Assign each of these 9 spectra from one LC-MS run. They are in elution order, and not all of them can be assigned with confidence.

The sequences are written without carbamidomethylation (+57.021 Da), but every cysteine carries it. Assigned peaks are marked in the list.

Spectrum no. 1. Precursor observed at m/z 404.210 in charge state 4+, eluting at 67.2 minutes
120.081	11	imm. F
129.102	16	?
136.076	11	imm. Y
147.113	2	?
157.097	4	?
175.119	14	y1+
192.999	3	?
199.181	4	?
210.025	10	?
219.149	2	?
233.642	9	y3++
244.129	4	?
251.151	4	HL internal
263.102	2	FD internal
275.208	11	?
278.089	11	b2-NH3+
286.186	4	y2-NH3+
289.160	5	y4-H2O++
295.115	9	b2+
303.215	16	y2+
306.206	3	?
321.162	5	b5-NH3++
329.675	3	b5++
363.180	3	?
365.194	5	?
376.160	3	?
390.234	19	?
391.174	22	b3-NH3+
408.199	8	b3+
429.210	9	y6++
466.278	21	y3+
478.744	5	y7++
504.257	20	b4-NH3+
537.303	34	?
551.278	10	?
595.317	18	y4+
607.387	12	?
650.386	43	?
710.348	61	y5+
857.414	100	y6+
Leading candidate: (carb)-NHLLHVFDEYKR (prob. 0.85) or anything else (prob. 0.15)
Formula: C73H108N22O20 | Explained intensity: 66% | Neutral mass: 1612.811 Da

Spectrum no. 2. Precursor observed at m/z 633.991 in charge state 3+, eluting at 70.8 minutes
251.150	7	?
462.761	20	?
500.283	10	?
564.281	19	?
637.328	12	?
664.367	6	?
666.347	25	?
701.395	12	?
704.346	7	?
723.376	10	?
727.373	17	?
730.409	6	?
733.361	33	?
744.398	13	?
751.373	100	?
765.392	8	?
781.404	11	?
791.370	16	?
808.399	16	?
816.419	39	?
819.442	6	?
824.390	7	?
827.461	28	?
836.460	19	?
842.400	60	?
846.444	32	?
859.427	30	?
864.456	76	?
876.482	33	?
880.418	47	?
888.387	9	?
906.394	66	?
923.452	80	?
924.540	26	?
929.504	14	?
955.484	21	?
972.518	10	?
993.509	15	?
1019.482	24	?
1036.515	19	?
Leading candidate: no reliable match
Neutral mass: 1898.951 Da

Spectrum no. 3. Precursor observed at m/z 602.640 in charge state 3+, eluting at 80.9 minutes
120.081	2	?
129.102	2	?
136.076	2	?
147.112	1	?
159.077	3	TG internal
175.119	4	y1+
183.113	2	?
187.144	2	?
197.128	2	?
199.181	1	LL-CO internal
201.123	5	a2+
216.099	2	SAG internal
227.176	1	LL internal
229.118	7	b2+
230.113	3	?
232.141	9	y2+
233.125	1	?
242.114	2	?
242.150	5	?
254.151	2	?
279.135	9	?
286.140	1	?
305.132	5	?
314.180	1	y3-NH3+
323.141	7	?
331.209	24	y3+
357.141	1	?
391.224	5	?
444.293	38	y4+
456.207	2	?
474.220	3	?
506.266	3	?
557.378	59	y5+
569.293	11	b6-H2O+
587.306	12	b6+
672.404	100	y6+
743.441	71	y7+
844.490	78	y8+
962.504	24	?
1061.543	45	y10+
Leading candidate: LN(deam)TTGVSAGCTADLLVGR (prob. 0.90)
Formula: C74H128N22O28S | Explained intensity: 85% | Neutral mass: 1804.898 Da

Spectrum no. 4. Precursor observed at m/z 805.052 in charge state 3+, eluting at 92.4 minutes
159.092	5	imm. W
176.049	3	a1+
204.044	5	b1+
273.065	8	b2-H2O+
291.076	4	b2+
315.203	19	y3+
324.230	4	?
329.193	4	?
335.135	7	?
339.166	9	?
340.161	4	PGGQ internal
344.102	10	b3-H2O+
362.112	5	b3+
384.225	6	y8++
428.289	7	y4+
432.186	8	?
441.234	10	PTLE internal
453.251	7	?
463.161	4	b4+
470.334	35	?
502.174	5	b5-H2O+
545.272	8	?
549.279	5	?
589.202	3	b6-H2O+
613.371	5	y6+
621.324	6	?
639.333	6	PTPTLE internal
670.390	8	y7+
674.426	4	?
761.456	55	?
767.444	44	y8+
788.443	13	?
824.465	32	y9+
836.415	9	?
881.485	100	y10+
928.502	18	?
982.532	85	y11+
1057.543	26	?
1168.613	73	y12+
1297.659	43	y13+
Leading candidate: (carb)-CSATGSPTPTLEWTGGPGGQLPAK (prob. 0.90)
Formula: C103H161N29O36S | Explained intensity: 69% | Neutral mass: 2412.134 Da

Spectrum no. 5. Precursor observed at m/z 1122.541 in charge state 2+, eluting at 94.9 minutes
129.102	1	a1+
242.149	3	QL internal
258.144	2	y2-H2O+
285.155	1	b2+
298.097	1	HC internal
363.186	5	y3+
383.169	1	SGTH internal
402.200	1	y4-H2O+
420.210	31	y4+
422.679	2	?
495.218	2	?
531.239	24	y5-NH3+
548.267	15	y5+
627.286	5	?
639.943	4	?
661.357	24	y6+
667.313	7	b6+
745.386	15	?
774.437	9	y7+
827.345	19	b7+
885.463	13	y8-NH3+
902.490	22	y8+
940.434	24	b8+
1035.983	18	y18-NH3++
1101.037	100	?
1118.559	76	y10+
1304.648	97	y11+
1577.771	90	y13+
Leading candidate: (carb)-LQSGTHCLWTDQLLQGSEK (prob. 0.85) or anything else (prob. 0.15)
Formula: C95H150N28O33S | Explained intensity: 79% | Neutral mass: 2243.067 Da

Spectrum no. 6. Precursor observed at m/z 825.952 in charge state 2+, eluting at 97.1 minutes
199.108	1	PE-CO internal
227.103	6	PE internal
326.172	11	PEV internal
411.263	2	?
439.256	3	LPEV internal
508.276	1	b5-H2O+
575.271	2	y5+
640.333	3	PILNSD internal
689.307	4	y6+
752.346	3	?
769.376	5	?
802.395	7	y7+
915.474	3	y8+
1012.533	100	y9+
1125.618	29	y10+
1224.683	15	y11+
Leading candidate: SLPEVLPILNSDEPK (prob. 0.99)
Formula: C74H123N17O25 | Explained intensity: 95% | Neutral mass: 1649.889 Da

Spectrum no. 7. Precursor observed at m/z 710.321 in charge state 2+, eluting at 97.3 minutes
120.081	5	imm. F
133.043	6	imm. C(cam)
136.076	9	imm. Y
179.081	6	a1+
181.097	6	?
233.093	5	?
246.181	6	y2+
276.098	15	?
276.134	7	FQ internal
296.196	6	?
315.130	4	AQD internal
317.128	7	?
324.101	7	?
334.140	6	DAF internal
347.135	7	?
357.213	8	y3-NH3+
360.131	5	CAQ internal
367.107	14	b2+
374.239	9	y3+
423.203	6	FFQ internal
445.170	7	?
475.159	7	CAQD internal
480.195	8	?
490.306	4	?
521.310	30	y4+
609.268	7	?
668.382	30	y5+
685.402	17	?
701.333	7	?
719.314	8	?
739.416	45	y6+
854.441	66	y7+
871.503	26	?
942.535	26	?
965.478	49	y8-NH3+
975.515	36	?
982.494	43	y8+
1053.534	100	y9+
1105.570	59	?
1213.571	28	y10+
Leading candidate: (carb)-YCAQDAFFQVK (prob. 0.85) or anything else (prob. 0.15)
Formula: C64H90N16O19S | Explained intensity: 65% | Neutral mass: 1418.627 Da

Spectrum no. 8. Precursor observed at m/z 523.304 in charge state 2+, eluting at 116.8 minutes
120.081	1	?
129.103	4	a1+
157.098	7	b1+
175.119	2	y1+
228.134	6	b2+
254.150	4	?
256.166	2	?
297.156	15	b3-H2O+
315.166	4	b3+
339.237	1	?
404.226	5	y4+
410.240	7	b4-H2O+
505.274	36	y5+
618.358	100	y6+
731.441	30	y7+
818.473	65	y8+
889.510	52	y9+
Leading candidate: (carb)-LASILTSAAR (prob. 0.85) or anything else (prob. 0.15)
Formula: C44H80N14O15 | Explained intensity: 97% | Neutral mass: 1044.593 Da

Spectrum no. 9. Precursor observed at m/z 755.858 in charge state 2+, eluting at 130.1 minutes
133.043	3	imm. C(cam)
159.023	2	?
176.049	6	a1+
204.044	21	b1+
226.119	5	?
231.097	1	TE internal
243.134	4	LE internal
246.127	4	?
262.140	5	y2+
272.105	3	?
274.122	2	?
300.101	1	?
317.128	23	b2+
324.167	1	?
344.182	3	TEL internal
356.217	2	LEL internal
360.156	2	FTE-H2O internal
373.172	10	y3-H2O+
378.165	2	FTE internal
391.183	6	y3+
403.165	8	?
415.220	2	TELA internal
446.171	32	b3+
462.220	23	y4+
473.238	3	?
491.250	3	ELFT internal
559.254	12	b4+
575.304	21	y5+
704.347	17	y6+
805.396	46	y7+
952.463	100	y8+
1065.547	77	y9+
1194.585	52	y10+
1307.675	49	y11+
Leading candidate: (carb)-CLELFTELAEDK (prob. 0.90)
Formula: C65H103N15O24S | Explained intensity: 95% | Neutral mass: 1509.701 Da

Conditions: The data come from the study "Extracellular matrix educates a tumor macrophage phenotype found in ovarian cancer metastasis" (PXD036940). Species: Homo sapiens. The sample: clinical group: ovarian cancer metastasis; extract: ECM enrichment, urea solubilization, trypsin digest. Enzymatic digestion was performed using trypsin. Mass spectrometer used: Q Exactive.